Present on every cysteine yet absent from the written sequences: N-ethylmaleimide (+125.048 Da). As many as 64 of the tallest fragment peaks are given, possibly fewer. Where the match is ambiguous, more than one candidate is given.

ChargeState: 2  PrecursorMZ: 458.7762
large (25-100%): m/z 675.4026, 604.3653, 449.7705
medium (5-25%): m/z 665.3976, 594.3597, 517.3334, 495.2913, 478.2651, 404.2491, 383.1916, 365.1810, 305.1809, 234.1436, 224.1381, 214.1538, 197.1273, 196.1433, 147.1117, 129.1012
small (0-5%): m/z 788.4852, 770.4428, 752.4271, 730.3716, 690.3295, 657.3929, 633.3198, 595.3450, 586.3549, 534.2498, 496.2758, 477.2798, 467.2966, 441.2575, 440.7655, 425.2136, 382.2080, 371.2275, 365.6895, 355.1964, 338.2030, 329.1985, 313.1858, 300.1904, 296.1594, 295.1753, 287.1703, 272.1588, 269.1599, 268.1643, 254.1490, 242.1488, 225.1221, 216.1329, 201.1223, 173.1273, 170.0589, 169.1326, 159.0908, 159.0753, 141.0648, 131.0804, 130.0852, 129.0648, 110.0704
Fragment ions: y1-H2O at 129.10, y1-NH3 at 130.09, int. AS-CO at 131.08, int. AS-H2O at 141.06, y1 at 147.11, int. AS at 159.08, int. SL-CO at 173.13, int. SL at 201.12, a2 at 214.15, y2-H2O at 216.13, b2-H2O at 224.14, b2-NH3 at 225.12, y2 at 234.14, b2 at 242.15, int. LAS-H2O at 254.15, int. LAS at 272.16, y3-H2O at 287.17, b3-H2O at 295.18, b3-NH3 at 296.16, int. SLV at 300.19, y3 at 305.18, b3 at 313.19, y7-H2O 2+ at 329.20, y7 2+ at 338.20, int. ASLV at 371.23, b4-H2O at 382.21, b4-NH3 at 383.19, y4 at 404.25, prec-H2O 2+ at 449.77, b5-H2O at 495.29, b5-NH3 at 496.28, y5 at 517.33, y6-H2O at 586.35, b6-H2O at 594.36, b6-NH3 at 595.35, y6 at 604.37, y7-H2O at 657.39, b7-H2O at 665.40, y7 at 675.40, b8-H2O at 752.43, b8 at 770.44, y8 at 788.49
Interpretation: QLASLVASK, confident
Mass error: -1.2 ppm
Intensity explained: 83%
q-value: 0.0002
Order not fixed by the main ion series: none

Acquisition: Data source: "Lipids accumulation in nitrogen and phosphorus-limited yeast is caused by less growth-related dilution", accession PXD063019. Organisms in this study: Yarrowia lipolytica and Rhodotorula toruloides. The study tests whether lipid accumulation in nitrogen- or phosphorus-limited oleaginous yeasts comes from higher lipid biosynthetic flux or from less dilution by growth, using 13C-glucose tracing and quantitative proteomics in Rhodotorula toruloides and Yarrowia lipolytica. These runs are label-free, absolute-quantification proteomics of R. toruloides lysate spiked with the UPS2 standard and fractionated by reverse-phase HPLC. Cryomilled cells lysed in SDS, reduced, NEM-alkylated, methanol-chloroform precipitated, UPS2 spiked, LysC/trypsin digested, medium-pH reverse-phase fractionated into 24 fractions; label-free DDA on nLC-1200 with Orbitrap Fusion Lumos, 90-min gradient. Sample details: strain: IFO0880; material: cells; method: label-free data-dependent acquisition, Orbitrap Fusion Lumos. The proteins had been digested by trypsin. Spectra were acquired by HCD fragmentation.